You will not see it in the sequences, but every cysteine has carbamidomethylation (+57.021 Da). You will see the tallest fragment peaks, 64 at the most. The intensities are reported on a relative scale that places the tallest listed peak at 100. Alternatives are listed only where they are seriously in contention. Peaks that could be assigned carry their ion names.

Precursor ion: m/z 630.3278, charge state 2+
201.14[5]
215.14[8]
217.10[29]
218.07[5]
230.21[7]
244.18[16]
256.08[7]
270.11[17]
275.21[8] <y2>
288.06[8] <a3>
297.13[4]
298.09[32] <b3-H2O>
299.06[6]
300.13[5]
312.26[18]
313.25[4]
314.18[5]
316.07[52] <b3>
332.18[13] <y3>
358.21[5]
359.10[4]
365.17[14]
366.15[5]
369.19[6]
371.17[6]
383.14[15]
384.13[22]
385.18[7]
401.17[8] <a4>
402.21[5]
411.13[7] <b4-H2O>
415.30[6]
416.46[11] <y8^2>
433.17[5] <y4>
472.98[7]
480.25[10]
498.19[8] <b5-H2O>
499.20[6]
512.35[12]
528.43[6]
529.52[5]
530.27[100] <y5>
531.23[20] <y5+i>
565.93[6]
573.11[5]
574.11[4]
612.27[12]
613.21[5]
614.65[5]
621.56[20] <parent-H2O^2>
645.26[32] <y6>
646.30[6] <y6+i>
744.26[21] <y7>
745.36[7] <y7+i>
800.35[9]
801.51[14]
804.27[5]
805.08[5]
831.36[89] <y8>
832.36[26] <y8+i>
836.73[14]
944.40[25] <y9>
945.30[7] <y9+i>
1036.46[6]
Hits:
1. EGEISVDPTGKK - 0.99
Modifications: none; Elemental formula: C53H90N14O21; Precursor mass error: +0.4 ppm; Bond coverage: 8 of 11; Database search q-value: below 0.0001; Organism: Bacillus subtilis; Neutral mass: 1258.641 Da

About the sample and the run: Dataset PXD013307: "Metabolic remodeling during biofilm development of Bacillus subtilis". The sample analysed here came from Bacillus subtilis subsp. subtilis NCIB 3610 = ATCC 6051 = DSM 10. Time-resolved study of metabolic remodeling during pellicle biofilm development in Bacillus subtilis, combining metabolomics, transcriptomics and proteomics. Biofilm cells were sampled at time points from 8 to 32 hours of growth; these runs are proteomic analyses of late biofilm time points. Sample conditions: strain: NCIB 3610; material: pellicle biofilm cells; time: 28 h. Proteolytic enzyme: trypsin. Frag. method: HCD. Fragment tolerance: 0.5 m/z.